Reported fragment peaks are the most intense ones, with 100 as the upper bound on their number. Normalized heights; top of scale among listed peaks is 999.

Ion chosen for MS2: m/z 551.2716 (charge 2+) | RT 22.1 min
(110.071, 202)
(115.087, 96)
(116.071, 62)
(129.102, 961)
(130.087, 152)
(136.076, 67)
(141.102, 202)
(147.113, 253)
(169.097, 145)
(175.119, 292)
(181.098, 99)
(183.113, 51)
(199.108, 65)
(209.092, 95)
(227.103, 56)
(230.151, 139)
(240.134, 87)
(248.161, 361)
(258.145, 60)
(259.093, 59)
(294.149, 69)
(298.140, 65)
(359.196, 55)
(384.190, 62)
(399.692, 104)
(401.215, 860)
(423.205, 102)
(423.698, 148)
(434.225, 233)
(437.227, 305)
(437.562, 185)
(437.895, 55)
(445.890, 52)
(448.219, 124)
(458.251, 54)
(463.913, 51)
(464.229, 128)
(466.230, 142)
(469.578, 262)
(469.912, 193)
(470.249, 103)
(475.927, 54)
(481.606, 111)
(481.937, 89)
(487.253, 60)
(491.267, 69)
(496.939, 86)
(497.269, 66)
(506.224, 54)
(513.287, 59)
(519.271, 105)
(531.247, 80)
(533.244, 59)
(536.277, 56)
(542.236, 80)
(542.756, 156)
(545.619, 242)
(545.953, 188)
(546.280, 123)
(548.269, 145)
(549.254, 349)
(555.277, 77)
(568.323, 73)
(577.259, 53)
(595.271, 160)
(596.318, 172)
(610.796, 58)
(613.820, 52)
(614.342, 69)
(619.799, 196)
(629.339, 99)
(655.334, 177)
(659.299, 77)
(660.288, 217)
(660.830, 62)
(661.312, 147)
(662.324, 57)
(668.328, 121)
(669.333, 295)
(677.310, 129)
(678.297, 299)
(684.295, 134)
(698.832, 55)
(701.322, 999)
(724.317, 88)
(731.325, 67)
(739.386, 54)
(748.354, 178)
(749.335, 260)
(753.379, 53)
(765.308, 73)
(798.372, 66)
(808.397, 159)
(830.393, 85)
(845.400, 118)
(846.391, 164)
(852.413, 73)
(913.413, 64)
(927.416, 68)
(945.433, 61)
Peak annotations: 175.119 [y1], 401.215 [y3], 660.288 [y6], 830.393 [y8], 945.433 [y9], 701.322 [b7], 798.372 [b8], 399.692 [b8 2+], 927.416 [b9], 384.190 [y3-NH3], 684.295 [b7-NH3], 542.756 [parent-NH3 2+]
Matches: {"RDIGGSDPER": "high, 95%"}
Mods: none | Molecular formula: C43H72N16O18 | Theoretical neutral mass: 1100.5210 Da | Mass error: +6.9 ppm | Share of listed intensity explained: 21% | Species: Danio rerio | Observed mass: 1100.529 Da

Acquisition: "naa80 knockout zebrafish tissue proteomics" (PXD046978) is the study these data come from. Sampled organism(s): Danio rerio. The protease here was trypsin. Peptides were fragmented with HCD and the spectra were recorded on Orbitrap Exploris 480.